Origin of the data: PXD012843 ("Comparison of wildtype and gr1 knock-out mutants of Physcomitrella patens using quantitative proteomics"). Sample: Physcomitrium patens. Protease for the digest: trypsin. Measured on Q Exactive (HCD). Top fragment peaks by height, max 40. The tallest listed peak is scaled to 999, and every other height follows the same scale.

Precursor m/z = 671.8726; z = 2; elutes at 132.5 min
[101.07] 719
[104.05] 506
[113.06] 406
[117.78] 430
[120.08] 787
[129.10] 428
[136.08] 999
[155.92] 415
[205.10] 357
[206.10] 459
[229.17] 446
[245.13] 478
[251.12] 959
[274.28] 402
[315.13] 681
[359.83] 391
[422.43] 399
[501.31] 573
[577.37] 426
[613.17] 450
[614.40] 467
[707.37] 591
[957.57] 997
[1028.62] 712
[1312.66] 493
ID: DAQATEILVQVR
Chance of being right: 0.90
Elemental formula: C57H99N17O20
Calculated mass: 1341.7252 Da
Precursor mass error: +4.0 ppm
Explained intensity: 30%
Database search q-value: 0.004
Residues whose order the peaks leave open: D1-Q3, T5-I7, V9-R12
Peak annotations:
501.31  y4
614.40  y5
957.57  y8
1028.62  y9
315.13  b3
101.07  imm. Q